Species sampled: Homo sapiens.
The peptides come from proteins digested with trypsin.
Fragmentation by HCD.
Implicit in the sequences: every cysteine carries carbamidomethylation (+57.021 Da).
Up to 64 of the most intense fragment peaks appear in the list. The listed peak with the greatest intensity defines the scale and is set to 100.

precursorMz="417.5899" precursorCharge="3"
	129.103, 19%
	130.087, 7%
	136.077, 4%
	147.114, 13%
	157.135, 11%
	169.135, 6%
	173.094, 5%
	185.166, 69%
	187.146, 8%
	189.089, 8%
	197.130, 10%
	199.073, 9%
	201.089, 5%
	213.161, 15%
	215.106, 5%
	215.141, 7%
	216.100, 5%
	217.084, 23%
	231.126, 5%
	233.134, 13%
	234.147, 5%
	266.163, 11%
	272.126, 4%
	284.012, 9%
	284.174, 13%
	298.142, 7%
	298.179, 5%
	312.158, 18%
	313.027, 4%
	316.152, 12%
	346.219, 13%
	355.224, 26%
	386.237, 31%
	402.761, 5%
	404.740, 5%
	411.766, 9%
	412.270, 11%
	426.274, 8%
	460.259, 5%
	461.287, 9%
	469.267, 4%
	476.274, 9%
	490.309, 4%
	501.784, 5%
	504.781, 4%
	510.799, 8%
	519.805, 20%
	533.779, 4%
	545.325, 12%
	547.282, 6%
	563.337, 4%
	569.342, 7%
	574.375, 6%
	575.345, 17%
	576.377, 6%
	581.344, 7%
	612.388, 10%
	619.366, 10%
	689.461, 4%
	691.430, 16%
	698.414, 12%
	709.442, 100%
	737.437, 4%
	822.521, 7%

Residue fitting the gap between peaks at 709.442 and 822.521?
The gap amounts to 113.079; the matching residue is leucine or isoleucine (L/I) at residue mass 113.084.

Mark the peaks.
129.103 -> y1-H2O, 130.087 -> y1-NH3, 147.114 -> y1, 185.166 -> a2, 187.146 -> TL-CO internal, 189.089 -> DT-CO internal, 197.130 -> TL-H2O internal, 199.073 -> DT-H2O internal, 213.161 -> b2, 215.106 -> VD internal, 215.141 -> TL internal, 217.084 -> DT internal, 266.163 -> y2-H2O, 284.174 -> y2, 298.142 -> VDT-H2O internal, 298.179 -> LPS internal, 316.152 -> VDT internal, 346.219 -> y6-H2O^2, 355.224 -> y6^2, 402.761 -> y7-H2O^2, 411.766 -> y7^2, 412.270 -> y3, 426.274 -> PSIK internal, 510.799 -> y9-H2O^2, 519.805 -> y9^2, 563.337 -> PSIKH internal, 569.342 -> y10^2, 612.388 -> y5, 691.430 -> y6-H2O, 709.442 -> y6, 822.521 -> y7

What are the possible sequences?
LVDTLPSIKHK [0.99]

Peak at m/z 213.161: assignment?
m/z 213.161 = b2; the first 2 residues (LV), charge 1+.

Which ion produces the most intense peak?
At m/z 709.442: y6, corresponding to the last 6 residues (PSIKHK), charge 1+.

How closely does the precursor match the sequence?
Theoretical m/z = 417.5871, thus error = +6.7 ppm.